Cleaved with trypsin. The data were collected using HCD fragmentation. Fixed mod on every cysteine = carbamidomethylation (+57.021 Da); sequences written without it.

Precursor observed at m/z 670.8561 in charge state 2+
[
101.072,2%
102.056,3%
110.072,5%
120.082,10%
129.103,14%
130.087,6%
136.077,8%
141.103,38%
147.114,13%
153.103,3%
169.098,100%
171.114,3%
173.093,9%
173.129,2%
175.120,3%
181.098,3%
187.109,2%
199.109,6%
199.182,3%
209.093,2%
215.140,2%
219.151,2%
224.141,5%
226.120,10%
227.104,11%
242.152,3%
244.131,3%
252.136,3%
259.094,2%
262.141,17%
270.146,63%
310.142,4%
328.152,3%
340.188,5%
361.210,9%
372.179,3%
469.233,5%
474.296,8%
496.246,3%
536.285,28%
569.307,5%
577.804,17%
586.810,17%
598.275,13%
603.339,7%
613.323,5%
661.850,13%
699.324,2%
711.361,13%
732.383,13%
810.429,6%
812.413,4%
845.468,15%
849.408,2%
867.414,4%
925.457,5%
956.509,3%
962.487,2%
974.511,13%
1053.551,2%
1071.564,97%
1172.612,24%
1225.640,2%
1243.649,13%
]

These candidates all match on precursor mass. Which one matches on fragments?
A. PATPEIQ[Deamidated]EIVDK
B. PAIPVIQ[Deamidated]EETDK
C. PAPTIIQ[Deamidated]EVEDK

Candidate A. Matched fragment ions of the b and y series: 17 for A, 6 for B and 7 for C.

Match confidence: secure
Annotated peaks: 169.098 b2, 1071.564 y9, 270.146 b3, 141.103 a2, 536.285 y9²⁺, 1172.612 y10, 577.804 y10-H2O²⁺, 262.141 y2, 586.810 y10²⁺, 845.468 y7, 129.103 y1-H2O, 598.275 int. PEIQ[Deamidated]E, 974.511 y8, 147.114 y1, 732.383 y6, 711.361 int. PEIQ[Deamidated]EI, 661.850 precursor-H2O²⁺, 1243.649 y11, 227.104 int. PE, 361.210 y3, 173.093 int. AT, 474.296 y4, 603.339 y5, 199.109 int. TP, 130.087 y1-NH3, 340.188 int. PEI, 469.233 int. PEIQ[Deamidated], 613.323 y11-H2O²⁺, 867.414 b8, 310.142 int. TPE-H2O, 181.098 int. TP-H2O, 252.136 b3-H2O, 102.056 Imm-E, 171.114 int. TP-CO, 372.179 int. EIQ[Deamidated], 328.152 int. TPE, 242.152 a3, 496.246 b5, 244.131 y2-H2O, 962.487 b9-H2O, 1053.551 y9-H2O, 849.408 b8-H2O, 259.094 int. Q[Deamidated]E, 209.093 int. PE-H2O, 1225.640 y11-H2O